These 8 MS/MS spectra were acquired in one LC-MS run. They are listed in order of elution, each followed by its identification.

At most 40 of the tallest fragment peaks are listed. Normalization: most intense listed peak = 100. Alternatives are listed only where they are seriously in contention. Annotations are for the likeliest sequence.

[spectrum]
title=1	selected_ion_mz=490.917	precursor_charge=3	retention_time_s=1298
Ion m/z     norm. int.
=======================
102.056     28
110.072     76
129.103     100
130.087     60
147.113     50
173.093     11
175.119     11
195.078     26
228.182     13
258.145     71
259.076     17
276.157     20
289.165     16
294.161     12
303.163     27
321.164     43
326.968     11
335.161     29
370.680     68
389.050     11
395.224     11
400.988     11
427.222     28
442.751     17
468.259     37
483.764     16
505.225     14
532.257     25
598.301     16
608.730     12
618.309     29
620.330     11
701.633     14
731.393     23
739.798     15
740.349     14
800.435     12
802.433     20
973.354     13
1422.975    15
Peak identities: 102.056 imm(E); 110.072 imm(H); 129.103 y1-H2O; 130.087 y1-NH3; 147.113 y1; 228.182 a2; 258.145 y2-H2O; 276.157 y2; 335.161 b5(2+); 370.680 b6(2+); 427.222 b7(2+); 468.259 b4-CH4SO; 483.764 b8(2+); 505.225 y4; 532.257 b4; 598.301 b10(2+); 618.309 y5; 731.393 y6; 740.349 b6; 802.433 y7
Best candidate: RVM(ox)EHALLNDEK (confident, 99%)
Formula: C61H103N19O21S
Calculated mass: 1469.7297 Da

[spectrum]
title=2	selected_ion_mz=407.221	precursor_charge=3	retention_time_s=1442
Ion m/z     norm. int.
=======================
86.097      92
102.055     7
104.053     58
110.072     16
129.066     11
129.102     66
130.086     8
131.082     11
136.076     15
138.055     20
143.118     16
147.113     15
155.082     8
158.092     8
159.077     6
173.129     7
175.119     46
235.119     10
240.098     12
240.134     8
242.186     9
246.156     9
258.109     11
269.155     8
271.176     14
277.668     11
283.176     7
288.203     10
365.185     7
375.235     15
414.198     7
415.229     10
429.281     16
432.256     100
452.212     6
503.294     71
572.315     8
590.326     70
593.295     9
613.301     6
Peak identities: 86.097 imm(L/I); 102.055 imm(E); 104.053 imm(M); 129.066 int. AG; 131.082 int. SA-CO; 158.092 y1-NH3; 159.077 int. SA; 175.119 y1; 240.098 int. EQ-H2O; 242.186 b2; 258.109 int. EQ; 271.176 y2-NH3; 288.203 y2; 375.235 y3; 415.229 y4-NH3; 432.256 y4; 503.294 y5; 572.315 y6-H2O; 590.326 y6; 613.301 b5-NH3
Best candidate: LKEQMSAGSLR (confident, 98%)
Formula: C50H90N16O17S
Calculated mass: 1218.6391 Da

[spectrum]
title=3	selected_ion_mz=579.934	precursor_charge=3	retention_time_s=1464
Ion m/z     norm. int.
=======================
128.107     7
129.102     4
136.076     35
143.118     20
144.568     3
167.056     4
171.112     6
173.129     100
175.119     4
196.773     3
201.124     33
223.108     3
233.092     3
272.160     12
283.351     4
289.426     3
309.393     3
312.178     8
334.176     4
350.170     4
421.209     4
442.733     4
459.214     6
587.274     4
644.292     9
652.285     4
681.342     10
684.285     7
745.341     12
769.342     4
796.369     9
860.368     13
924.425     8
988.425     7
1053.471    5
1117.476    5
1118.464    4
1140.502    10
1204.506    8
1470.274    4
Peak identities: 136.076 imm(Y); 143.118 int. VA-CO; 171.112 int. VA; 173.129 a2; 175.119 y1; 201.124 b2; 272.160 b3; 312.178 y2; 334.176 int. AVY; 350.170 int. VYS; 421.209 int. AVYS; 459.214 y3; 587.274 y4; 644.292 y5; 652.285 y11-CH4SO(2+); 681.342 y6-CH4SO; 684.285 y11(2+); 745.341 y6; 769.342 y13(2+); 796.369 y7-CH4SO; 860.368 y7; 924.425 y8-CH4SO; 988.425 y8; 1053.471 y9-CH4SO; 1117.476 y9; 1140.502 y10-CH4SO; 1204.506 y10
Best candidate: TVAVYSEQDTGQM(ox)HR (confident, 99%)
Formula: C71H112N22O27S
Calculated mass: 1736.7788 Da

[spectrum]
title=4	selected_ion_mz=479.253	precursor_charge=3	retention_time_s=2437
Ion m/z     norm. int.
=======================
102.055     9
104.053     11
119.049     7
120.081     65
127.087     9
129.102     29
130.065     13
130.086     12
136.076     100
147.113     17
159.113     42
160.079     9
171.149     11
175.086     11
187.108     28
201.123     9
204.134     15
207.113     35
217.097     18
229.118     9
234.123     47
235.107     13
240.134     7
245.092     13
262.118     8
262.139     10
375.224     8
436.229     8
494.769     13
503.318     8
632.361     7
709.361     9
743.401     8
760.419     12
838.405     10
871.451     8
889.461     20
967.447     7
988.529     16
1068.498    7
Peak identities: 102.055 imm(E); 120.081 imm(F); 129.102 y1-H2O; 130.086 y1-NH3; 147.113 y1; 159.113 int. SV-CO; 187.108 int. SV; 201.123 int. VE-CO; 229.118 int. VE; 234.123 a2; 245.092 b2-NH3; 262.118 b2; 262.139 y2; 375.224 y3; 436.229 y7-H2O(2+); 494.769 y8(2+); 503.318 y4; 632.361 y5; 760.419 y6; 871.451 y7-H2O; 889.461 y7; 988.529 y8
Best candidate: NFSVVEQEKIDK (confident, 99%)
Formula: C63H102N16O22
Calculated mass: 1434.7355 Da
Likely interfering peptide: YAMTEEFSRDGK, 3+, precursor 478.55. Ions: 204.134 y2; 235.107 b2; 709.361 y6; 838.405 y7; 967.447 y8; 1068.498 y9

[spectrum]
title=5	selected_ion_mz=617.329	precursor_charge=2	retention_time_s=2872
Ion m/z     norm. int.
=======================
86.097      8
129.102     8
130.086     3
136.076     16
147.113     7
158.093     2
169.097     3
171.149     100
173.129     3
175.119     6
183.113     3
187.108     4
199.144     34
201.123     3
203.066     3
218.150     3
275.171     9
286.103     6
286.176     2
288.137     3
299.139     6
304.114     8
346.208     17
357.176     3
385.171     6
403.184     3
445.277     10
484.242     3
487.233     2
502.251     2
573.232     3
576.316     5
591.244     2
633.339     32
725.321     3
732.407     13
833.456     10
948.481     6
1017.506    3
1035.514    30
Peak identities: 129.102 y1-H2O; 130.086 y1-NH3; 147.113 y1; 169.097 int. VS-H2O; 171.149 a2; 187.108 int. VS; 199.144 b2; 201.123 y2-NH3; 203.066 int. SD; 218.150 y2; 275.171 y3; 286.103 int. SDT-H2O; 286.176 b3; 288.137 int. VGM; 304.114 int. SDT; 346.208 y4; 403.184 int. VSDT; 445.277 y5; 484.242 b5-H2O; 502.251 b5; 576.316 y6; 633.339 y7; 732.407 y8; 833.456 y9; 948.481 y10; 1017.506 y11-H2O; 1035.514 y11
Best candidate: VVSDTVGMVAGAK (confident, 99%)
Formula: C52H92N14O18S
Calculated mass: 1232.6435 Da

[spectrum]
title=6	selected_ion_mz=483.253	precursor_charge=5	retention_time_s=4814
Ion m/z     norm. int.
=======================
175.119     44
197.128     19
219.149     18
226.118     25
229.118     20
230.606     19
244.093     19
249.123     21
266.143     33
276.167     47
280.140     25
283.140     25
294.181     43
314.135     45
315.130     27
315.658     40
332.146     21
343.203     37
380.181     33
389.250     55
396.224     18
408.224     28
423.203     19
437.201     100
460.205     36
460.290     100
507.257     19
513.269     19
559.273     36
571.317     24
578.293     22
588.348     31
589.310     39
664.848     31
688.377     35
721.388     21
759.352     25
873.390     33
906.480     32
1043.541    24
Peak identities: 230.606 b4(2+); 244.093 int. EN; 280.140 b5(2+); 294.181 y2; 314.135 b3-H2O; 315.130 int. AEN; 315.658 b6(2+); 332.146 b3; 380.181 b7(2+); 408.224 y3; 437.201 b8(2+); 460.205 b4; 513.269 y8-H2O(2+); 559.273 b5; 759.352 b7; 873.390 b8; 906.480 y7; 1043.541 y8
Best candidate: HGHQVAENVLGNIHTHFINFK (confident, 99%)
Formula: C109H162N34O29
Calculated mass: 2411.2247 Da

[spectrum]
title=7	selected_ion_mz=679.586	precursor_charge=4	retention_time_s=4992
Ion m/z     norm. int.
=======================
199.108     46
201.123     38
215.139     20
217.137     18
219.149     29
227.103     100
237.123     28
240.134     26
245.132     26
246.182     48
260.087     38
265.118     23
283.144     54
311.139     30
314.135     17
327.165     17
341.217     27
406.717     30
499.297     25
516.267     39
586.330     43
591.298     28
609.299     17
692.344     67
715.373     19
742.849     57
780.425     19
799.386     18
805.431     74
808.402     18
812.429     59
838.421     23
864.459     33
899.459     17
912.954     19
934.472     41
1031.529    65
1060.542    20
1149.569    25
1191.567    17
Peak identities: 201.123 int. LS; 215.139 int. IT; 227.103 b2-NH3; 246.182 y2; 265.118 b5-NH3(2+); 314.135 int. SPE; 327.165 b3-H2O; 516.267 y9(2+); 591.298 y5; 692.344 y6; 742.849 b13(2+); 799.386 b14(2+); 805.431 y7; 934.472 y8; 1031.529 y9
Best candidate: KDTSNHFHVFVGDLSPEITTEDVK (probable, 90%)
Formula: C120H183N31O41
Calculated mass: 2714.3188 Da

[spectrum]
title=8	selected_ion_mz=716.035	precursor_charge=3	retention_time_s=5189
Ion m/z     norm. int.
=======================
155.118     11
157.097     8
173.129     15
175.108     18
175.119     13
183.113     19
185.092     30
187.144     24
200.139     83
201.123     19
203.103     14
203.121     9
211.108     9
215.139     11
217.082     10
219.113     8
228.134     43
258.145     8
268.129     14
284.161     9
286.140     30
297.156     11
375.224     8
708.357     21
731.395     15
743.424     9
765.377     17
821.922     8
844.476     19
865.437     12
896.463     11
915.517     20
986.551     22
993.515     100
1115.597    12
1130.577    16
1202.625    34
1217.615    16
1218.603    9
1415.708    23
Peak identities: 173.129 int. LS-CO; 175.108 a2; 175.119 y1; 183.113 int. LS-H2O; 185.092 b2-H2O; 187.144 int. TL-CO; 200.139 int. IN-CO; 201.123 int. LS; 203.103 b2; 215.139 int. TL; 228.134 int. IN; 286.140 b3-H2O; 708.357 y12(2+); 731.395 b7; 765.377 y13(2+); 821.922 y14(2+); 865.437 y15(2+); 896.463 y7; 993.515 y8; 1130.577 y9; 1217.615 y10; 1415.708 y12
Best candidate: TTTLSINPTSHPGYLTTWR (confident, 99%)
Formula: C96H148N26O30
Calculated mass: 2145.0855 Da

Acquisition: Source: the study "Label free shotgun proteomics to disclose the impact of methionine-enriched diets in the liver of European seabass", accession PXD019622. The sample was sourced from Dicentrarchus labrax. Recorded for this sample: material: liver; time: 85 days of feeding. Proteins were cut into peptides with trypsin. What were the spectra measured on? Q Exactive.